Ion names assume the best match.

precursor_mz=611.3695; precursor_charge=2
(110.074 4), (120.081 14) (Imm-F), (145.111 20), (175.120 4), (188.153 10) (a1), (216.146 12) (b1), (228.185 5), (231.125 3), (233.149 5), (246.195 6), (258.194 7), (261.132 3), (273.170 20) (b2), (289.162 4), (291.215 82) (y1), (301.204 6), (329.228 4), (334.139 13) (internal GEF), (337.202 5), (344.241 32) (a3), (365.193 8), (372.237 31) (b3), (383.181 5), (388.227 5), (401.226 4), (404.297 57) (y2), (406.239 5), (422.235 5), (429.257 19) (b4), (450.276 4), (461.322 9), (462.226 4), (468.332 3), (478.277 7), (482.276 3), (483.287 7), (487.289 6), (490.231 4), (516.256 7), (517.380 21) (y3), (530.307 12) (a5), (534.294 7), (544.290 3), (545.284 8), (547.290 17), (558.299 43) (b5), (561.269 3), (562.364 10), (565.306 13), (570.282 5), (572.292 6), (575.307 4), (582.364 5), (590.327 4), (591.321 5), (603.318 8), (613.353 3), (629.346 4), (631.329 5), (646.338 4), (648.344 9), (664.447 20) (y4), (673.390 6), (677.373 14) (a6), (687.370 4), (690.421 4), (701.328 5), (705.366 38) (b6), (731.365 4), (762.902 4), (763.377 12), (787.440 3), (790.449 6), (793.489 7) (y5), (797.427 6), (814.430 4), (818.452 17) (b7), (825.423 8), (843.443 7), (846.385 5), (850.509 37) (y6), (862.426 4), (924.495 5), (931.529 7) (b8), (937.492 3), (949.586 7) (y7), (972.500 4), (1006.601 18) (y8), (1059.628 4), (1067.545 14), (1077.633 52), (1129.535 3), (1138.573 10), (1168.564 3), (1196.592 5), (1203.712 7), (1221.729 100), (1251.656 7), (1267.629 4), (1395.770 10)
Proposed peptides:
1) (itraq4)-AGVGEFILK(itraq4)	0.99
Mods: an iTRAQ 4-plex tag on the N-terminus and an iTRAQ 4-plex tag on K9; Theoretical neutral mass: 1220.7372 Da; Precursor mass error: -10.5 ppm; Bond coverage: 8 of 8; Protein match: Probable inorganic carbon transporter subunit DabA (dabA, B5ERS0); Location: 496-504; Species: Acidithiobacillus ferrooxidans; Precursor neutral mass: 1220.724 Da; Residues the ladder does not order: none

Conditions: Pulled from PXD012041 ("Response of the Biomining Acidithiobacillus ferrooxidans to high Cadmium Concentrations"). The sample analysed here came from Acidithiobacillus ferrooxidans ATCC 53993. enzyme=trypsin. Instrument for these spectra: TripleTOF 5600.